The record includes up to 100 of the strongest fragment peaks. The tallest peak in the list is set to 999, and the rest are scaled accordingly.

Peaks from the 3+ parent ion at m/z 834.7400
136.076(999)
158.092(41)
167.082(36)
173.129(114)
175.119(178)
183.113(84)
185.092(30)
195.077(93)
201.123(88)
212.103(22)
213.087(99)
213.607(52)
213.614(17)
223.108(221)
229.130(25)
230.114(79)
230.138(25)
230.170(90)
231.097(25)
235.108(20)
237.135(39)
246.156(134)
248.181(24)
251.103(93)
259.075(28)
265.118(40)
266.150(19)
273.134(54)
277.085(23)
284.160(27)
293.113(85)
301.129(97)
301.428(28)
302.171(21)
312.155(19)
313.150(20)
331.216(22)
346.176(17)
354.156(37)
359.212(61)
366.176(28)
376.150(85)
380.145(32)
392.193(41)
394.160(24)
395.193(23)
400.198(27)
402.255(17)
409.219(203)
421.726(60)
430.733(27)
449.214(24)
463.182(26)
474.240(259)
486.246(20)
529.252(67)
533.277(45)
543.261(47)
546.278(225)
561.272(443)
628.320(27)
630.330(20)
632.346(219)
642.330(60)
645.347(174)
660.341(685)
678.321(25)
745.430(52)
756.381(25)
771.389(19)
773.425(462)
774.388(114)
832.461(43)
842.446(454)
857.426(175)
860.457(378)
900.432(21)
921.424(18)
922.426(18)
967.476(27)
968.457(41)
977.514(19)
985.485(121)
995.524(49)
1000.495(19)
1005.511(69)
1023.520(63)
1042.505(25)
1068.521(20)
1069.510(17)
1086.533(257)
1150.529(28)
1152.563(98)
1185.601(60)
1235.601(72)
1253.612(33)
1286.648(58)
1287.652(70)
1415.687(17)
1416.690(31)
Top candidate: (tmt)-EDSVLSYETVTQM(ox)EVHYAR [near certain]
Modified residues: a TMT 6/10/11-plex tag on the N-terminus and oxidation on M13 | Elemental formula: C105[13C]4H169N26[15N]O38S | Theoretical neutral mass: 2501.1947 Da | Share of listed intensity explained: 90% | Bonds covered: 17 of 18 | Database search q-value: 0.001 | Source protein: Disks large homolog 4 (Dlg4, Q62108) | Protein positions: 517-535 | Protein's organism: Mus musculus | Observed mass: 2501.198 Da | Order taken from the database: T11-Q12
Assignments:
- 136.076: Y immonium
- 158.092: y1-NH3
- 173.129: internal LS-CO
- 175.119: y1
- 183.113: internal LS-H2O
- 201.123: internal LS
- 212.103: internal TQ-H2O
- 213.087: internal ET-H2O
- 223.108: internal SY-CO
- 229.130: y2-NH3
- 230.114: internal TQ
- 230.170: cleaved tag
- 231.097: internal ET
- 235.108: internal YA
- 237.135: internal VH
- 246.156: y2
- 251.103: internal SY
- 259.075: internal M(ox)E-H2O
- 265.118: internal YE-CO
- 273.134: internal HY-CO
- 277.085: internal M(ox)E
- 284.160: internal TVT-H2O
- 293.113: internal YE
- 301.129: internal HY
- 302.171: internal TVT
- 331.216: a1
- 359.212: b1
- 366.176: internal EVH
- 376.150: internal YET-H2O
- 380.145: internal SYE
- 392.193: y3-NH3
- 394.160: internal YET
- 400.198: internal VHY
- 409.219: y3
- 474.240: b2
- 529.252: y4-NH3
- 533.277: a3
- 543.261: b3-H2O
- 546.278: y4
- 561.272: b3
- 628.320: y5-NH3
- 632.346: a4
- 642.330: b4-H2O
- 645.347: y5
- 660.341: b4
- 745.430: a5
- 756.381: y6-H2O
- 773.425: b5
- 774.388: y6
- 832.461: a6
- 842.446: b6-H2O
- 857.426: y7-CH4SO
- 860.457: b6
- 921.424: y7
- 922.426: y7 iso1
- 985.485: y8-CH4SO
- 995.524: a7
- 1005.511: b7-H2O
- 1023.520: b7
- 1086.533: y9-CH4SO
- 1150.529: y9
- 1152.563: b8
- 1185.601: y10-CH4SO
- 1235.601: b9-H2O
- 1253.612: b9
- 1286.648: y11-CH4SO
- 1287.652: y11-CH4SO iso1
- 1415.687: y12-CH4SO

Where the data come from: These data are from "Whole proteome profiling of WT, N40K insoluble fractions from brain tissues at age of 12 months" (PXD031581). The material is from Mus musculus. Proteolytic enzyme: trypsin. Data were collected with HCD fragmentation on Q Exactive HF.